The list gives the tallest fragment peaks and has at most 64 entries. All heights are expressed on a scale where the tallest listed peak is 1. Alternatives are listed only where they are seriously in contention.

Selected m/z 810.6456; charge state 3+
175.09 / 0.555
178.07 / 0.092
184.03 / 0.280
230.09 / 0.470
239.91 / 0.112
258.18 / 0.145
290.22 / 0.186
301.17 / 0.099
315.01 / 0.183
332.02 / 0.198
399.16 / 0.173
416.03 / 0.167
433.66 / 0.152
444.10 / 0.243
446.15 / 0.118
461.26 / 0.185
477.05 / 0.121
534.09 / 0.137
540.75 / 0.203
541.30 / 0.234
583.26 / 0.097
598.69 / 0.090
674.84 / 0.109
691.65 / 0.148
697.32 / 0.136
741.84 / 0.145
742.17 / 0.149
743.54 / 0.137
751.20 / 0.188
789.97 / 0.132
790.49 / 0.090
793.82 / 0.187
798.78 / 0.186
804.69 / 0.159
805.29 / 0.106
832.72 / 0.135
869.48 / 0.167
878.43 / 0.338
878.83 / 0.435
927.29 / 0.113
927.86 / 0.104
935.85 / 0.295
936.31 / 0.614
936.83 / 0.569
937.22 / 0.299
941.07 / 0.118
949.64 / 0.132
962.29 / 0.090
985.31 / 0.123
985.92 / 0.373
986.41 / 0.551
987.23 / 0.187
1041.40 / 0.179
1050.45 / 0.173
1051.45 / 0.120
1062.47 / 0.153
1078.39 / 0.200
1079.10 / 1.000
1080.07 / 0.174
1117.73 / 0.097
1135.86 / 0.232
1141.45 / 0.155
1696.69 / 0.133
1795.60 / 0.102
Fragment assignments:
175.09	y1
290.22	y2
315.01	b3-NH3
332.02	b3
444.10	b4-NH3
461.26	b4
540.75	y8++
691.65	y11++
742.17	y12++
798.78	y13++
804.69	prec-H2O+++
869.48	y14-H2O++
878.83	y14++
936.31	y15++
985.31	y16++
1078.39	y18++
1135.86	y19++
Sequence: C[+57.0215]NGEVDC[+57.0215]ITGEDESRC[+57.0215]EEDR, 0.99
Modified residues: carbamidomethylation on C1, carbamidomethylation on C7 and carbamidomethylation on C16 | Protein's organism: Mus musculus | Observed mass: 2428.915 Da | Order not shown by the fragments: G10-D12, E13-E18

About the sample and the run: Sampled organism(s): Mus musculus. Digestion of the proteins employed trypsin. Fragments were measured at unit resolution, so match them within 0.5 m/z.